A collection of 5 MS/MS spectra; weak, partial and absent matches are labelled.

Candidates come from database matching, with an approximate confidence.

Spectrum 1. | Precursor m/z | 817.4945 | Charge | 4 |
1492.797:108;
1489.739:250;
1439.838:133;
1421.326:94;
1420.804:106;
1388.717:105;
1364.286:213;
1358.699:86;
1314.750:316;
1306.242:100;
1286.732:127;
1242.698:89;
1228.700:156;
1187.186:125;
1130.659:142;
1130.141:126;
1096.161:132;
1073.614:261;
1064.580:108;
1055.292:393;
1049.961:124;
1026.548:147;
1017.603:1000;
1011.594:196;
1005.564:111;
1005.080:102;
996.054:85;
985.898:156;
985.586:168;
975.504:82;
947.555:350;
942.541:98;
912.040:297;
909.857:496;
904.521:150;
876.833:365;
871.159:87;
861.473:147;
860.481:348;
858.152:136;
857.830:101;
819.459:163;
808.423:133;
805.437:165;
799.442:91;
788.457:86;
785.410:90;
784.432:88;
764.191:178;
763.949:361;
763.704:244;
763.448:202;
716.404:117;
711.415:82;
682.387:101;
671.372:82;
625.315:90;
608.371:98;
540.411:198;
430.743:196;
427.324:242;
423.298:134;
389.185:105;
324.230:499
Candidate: SQ(+0.98)PILVKEIIEPPKIRIPRHLKQTYIR (0.35) or SQPILVKEIIEPPKIRIPRHLKQ(+0.98)TYIR (0.25)
Fragment matches under the best match:
1492.797:108 = unassigned;
1489.739:250 = unassigned;
1439.838:133 = unassigned;
1421.326:94 = unassigned;
1420.804:106 = unassigned;
1388.717:105 = unassigned;
1364.286:213 = unassigned;
1358.699:86 = unassigned;
1314.750:316 = unassigned;
1306.242:100 = unassigned;
1286.732:127 = unassigned;
1242.698:89 = unassigned;
1228.700:156 = unassigned;
1187.186:125 = unassigned;
1130.659:142 = unassigned;
1130.141:126 = unassigned;
1096.161:132 = b19-H2O²⁺;
1073.614:261 = unassigned;
1064.580:108 = unassigned;
1055.292:393 = unassigned;
1049.961:124 = unassigned;
1026.548:147 = unassigned;
1017.603:1000 = unassigned;
1011.594:196 = unassigned;
1005.564:111 = unassigned;
1005.080:102 = unassigned;
996.054:85 = unassigned;
985.898:156 = unassigned;
985.586:168 = unassigned;
975.504:82 = unassigned;
947.555:350 = unassigned;
942.541:98 = unassigned;
912.040:297 = unassigned;
909.857:496 = unassigned;
904.521:150 = y7-NH3;
876.833:365 = unassigned;
871.159:87 = unassigned;
861.473:147 = unassigned;
860.481:348 = unassigned;
858.152:136 = unassigned;
857.830:101 = unassigned;
819.459:163 = unassigned;
808.423:133 = unassigned;
805.437:165 = unassigned;
799.442:91 = unassigned;
788.457:86 = unassigned;
785.410:90 = unassigned;
784.432:88 = unassigned;
764.191:178 = unassigned;
763.949:361 = unassigned;
763.704:244 = unassigned;
763.448:202 = unassigned;
716.404:117 = unassigned;
711.415:82 = unassigned;
682.387:101 = unassigned;
671.372:82 = unassigned;
625.315:90 = unassigned;
608.371:98 = unassigned;
540.411:198 = unassigned;
430.743:196 = unassigned;
427.324:242 = unassigned;
423.298:134 = unassigned;
389.185:105 = unassigned;
324.230:499 = unassigned

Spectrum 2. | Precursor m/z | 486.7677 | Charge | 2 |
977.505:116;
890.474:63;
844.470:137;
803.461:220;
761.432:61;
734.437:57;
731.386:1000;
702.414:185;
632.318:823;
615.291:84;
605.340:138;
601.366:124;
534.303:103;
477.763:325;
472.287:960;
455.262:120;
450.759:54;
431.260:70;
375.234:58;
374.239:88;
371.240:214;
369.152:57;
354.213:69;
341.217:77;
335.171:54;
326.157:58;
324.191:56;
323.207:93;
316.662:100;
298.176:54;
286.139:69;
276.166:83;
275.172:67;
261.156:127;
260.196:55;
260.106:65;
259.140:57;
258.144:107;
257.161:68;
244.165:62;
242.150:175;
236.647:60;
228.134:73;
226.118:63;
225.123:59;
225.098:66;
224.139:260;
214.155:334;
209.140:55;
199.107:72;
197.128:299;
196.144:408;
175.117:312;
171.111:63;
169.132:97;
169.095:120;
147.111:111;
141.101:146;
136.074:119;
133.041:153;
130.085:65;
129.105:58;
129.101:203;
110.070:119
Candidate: QLVC(+57.02)PVTR (0.85)
Error: -1.4 ppm
Matched intensity: 60%
Fragment matches:
977.505:116 = unassigned;
890.474:63 = unassigned;
844.470:137 = y7;
803.461:220 = unassigned;
761.432:61 = unassigned;
734.437:57 = unassigned;
731.386:1000 = y6;
702.414:185 = unassigned;
632.318:823 = y5;
615.291:84 = y5-NH3;
605.340:138 = unassigned;
601.366:124 = unassigned;
534.303:103 = unassigned;
477.763:325 = precursor-H2O²⁺;
472.287:960 = y4;
455.262:120 = y4-NH3;
450.759:54 = unassigned;
431.260:70 = unassigned;
375.234:58 = y3;
374.239:88 = unassigned;
371.240:214 = unassigned;
369.152:57 = unassigned;
354.213:69 = unassigned;
341.217:77 = b3;
335.171:54 = unassigned;
326.157:58 = unassigned;
324.191:56 = b3-NH3;
323.207:93 = b3-H2O;
316.662:100 = y5²⁺;
298.176:54 = internal-PVT;
286.139:69 = unassigned;
276.166:83 = y2;
275.172:67 = unassigned;
261.156:127 = unassigned;
260.196:55 = unassigned;
260.106:65 = internal-VC(+57.02);
259.140:57 = y2-NH3;
258.144:107 = unassigned;
257.161:68 = unassigned;
244.165:62 = unassigned;
242.150:175 = b2;
236.647:60 = y4²⁺;
228.134:73 = y4-NH3²⁺;
226.118:63 = unassigned;
225.123:59 = b2-NH3;
225.098:66 = unassigned;
224.139:260 = b2-H2O;
214.155:334 = a2;
209.140:55 = unassigned;
199.107:72 = unassigned;
197.128:299 = internal-PV;
196.144:408 = unassigned;
175.117:312 = y1;
171.111:63 = unassigned;
169.132:97 = internal-PV-CO;
169.095:120 = unassigned;
147.111:111 = unassigned;
141.101:146 = unassigned;
136.074:119 = unassigned;
133.041:153 = imm C(cam);
130.085:65 = unassigned;
129.105:58 = unassigned;
129.101:203 = unassigned;
110.070:119 = unassigned

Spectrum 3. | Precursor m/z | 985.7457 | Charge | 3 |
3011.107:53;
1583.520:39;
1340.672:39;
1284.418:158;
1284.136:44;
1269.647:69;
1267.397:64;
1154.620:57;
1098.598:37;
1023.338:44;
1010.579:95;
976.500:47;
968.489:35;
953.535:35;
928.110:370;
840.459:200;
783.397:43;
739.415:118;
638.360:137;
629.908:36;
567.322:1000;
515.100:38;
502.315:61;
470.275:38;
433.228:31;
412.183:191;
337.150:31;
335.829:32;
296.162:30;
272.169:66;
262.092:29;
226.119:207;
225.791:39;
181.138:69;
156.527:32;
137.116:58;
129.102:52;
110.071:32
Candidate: (+42.01)-M(+15.99)C(+57.02)YQC(+57.02)ESEDEPQADGSGLTTAPPTPR (0.90)
Error: +5.0 ppm
Matched intensity: 62%
Fragment matches:
3011.107:53 = unassigned;
1583.520:39 = unassigned;
1340.672:39 = y14;
1284.418:158 = unassigned;
1284.136:44 = unassigned;
1269.647:69 = y13;
1267.397:64 = unassigned;
1154.620:57 = y12;
1098.598:37 = unassigned;
1023.338:44 = unassigned;
1010.579:95 = y10;
976.500:47 = unassigned;
968.489:35 = unassigned;
953.535:35 = y9;
928.110:370 = unassigned;
840.459:200 = y8;
783.397:43 = y16²⁺;
739.415:118 = y7;
638.360:137 = y6;
629.908:36 = unassigned;
567.322:1000 = y5;
515.100:38 = unassigned;
502.315:61 = unassigned;
470.275:38 = y4;
433.228:31 = unassigned;
412.183:191 = internal-PQAD;
337.150:31 = unassigned;
335.829:32 = unassigned;
296.162:30 = internal-PPT;
272.169:66 = y2;
262.092:29 = unassigned;
226.119:207 = internal-PQ;
225.791:39 = unassigned;
181.138:69 = unassigned;
156.527:32 = unassigned;
137.116:58 = unassigned;
129.102:52 = unassigned;
110.071:32 = unassigned

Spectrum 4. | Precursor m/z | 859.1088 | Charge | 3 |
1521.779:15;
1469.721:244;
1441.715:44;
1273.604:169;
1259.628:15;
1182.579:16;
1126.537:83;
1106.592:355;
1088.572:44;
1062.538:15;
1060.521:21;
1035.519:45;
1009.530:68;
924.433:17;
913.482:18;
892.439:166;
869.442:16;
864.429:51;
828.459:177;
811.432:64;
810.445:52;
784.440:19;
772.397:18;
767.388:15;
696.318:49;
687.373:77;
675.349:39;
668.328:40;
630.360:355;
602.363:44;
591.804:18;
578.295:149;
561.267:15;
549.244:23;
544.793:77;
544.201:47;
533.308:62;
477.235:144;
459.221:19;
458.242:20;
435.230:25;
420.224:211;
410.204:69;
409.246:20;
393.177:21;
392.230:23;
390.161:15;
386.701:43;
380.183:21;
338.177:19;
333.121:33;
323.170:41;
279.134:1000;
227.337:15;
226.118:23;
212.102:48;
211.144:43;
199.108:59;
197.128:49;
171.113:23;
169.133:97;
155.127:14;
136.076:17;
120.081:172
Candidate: PNPTPAPPPPC(+57.02)FPVPPPQPLPTPY (0.99)
Error: +2.5 ppm
Matched intensity: 76%
Fragment matches:
1521.779:15 = unassigned;
1469.721:244 = b14;
1441.715:44 = unassigned;
1273.604:169 = b12;
1259.628:15 = unassigned;
1182.579:16 = unassigned;
1126.537:83 = b11;
1106.592:355 = y10;
1088.572:44 = y10-H2O;
1062.538:15 = unassigned;
1060.521:21 = unassigned;
1035.519:45 = unassigned;
1009.530:68 = y9;
924.433:17 = unassigned;
913.482:18 = unassigned;
892.439:166 = unassigned;
869.442:16 = b9;
864.429:51 = unassigned;
828.459:177 = unassigned;
811.432:64 = unassigned;
810.445:52 = unassigned;
784.440:19 = unassigned;
772.397:18 = b8;
767.388:15 = unassigned;
696.318:49 = internal-PPPPC(+57.02)F;
687.373:77 = y6;
675.349:39 = b7;
668.328:40 = unassigned;
630.360:355 = internal-PPPQPL;
602.363:44 = unassigned;
591.804:18 = unassigned;
578.295:149 = b6;
561.267:15 = b6-NH3;
549.244:23 = unassigned;
544.793:77 = unassigned;
544.201:47 = unassigned;
533.308:62 = internal-PPQPL;
477.235:144 = y4;
459.221:19 = y4-H2O;
458.242:20 = unassigned;
435.230:25 = unassigned;
420.224:211 = internal-PPPQ;
410.204:69 = b4;
409.246:20 = internal-PLPT;
393.177:21 = b4-NH3;
392.230:23 = unassigned;
390.161:15 = unassigned;
386.701:43 = unassigned;
380.183:21 = y3;
338.177:19 = unassigned;
333.121:33 = unassigned;
323.170:41 = internal-PPQ;
279.134:1000 = y2;
227.337:15 = unassigned;
226.118:23 = internal-PQ;
212.102:48 = b2;
211.144:43 = internal-PL;
199.108:59 = internal-PT;
197.128:49 = internal-PV;
171.113:23 = internal-PT-CO;
169.133:97 = internal-PV-CO;
155.127:14 = unassigned;
136.076:17 = imm Y;
120.081:172 = imm F

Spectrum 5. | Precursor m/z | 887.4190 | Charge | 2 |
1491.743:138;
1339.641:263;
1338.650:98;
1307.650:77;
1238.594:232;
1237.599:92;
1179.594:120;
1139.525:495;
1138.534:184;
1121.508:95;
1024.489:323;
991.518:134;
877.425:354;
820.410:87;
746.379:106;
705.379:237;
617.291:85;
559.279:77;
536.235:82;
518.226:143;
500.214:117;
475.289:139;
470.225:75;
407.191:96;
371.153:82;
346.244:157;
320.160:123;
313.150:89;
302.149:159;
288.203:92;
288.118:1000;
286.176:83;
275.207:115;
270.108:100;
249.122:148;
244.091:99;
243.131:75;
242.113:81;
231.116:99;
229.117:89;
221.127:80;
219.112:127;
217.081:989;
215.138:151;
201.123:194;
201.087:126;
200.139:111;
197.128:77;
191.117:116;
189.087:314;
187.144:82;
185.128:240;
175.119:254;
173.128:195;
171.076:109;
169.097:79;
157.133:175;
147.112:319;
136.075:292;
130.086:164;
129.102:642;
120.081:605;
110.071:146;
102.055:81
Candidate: SEAFTVNFGDTEEAKK as its M+1 isotope (0.45) or SEAFTVN(+0.98)FGDTEEAKK (0.45)
Fragment matches under the best match:
1491.743:138 = unassigned;
1339.641:263 = unassigned;
1338.650:98 = y12;
1307.650:77 = unassigned;
1238.594:232 = y11 M+1;
1237.599:92 = y11;
1179.594:120 = unassigned;
1139.525:495 = unassigned;
1138.534:184 = y10;
1121.508:95 = y10-NH3;
1024.489:323 = y9;
991.518:134 = unassigned;
877.425:354 = y8;
820.410:87 = y7;
746.379:106 = unassigned;
705.379:237 = y6;
617.291:85 = b6-H2O;
559.279:77 = unassigned;
536.235:82 = b5;
518.226:143 = b5-H2O;
500.214:117 = unassigned;
475.289:139 = y4;
470.225:75 = unassigned;
407.191:96 = unassigned;
371.153:82 = unassigned;
346.244:157 = y3;
320.160:123 = internal-AFT;
313.150:89 = unassigned;
302.149:159 = internal-AFT-H2O;
288.203:92 = unassigned;
288.118:1000 = b3;
286.176:83 = unassigned;
275.207:115 = y2;
270.108:100 = b3-H2O;
249.122:148 = internal-FT;
244.091:99 = unassigned;
243.131:75 = unassigned;
242.113:81 = unassigned;
231.116:99 = unassigned;
229.117:89 = unassigned;
221.127:80 = internal-FT-CO;
219.112:127 = internal-AF;
217.081:989 = b2;
215.138:151 = unassigned;
201.123:194 = internal-TV;
201.087:126 = internal-EA;
200.139:111 = internal-AK;
197.128:77 = unassigned;
191.117:116 = internal-AF-CO;
189.087:314 = a2;
187.144:82 = unassigned;
185.128:240 = unassigned;
175.119:254 = unassigned;
173.128:195 = internal-TV-CO;
171.076:109 = unassigned;
169.097:79 = unassigned;
157.133:175 = unassigned;
147.112:319 = y1;
136.075:292 = unassigned;
130.086:164 = y1-NH3;
129.102:642 = y1-H2O;
120.081:605 = imm F;
110.071:146 = unassigned;
102.055:81 = imm E

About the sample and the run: The analysed material came from Homo sapiens. MS2 fragmentation method: HCD.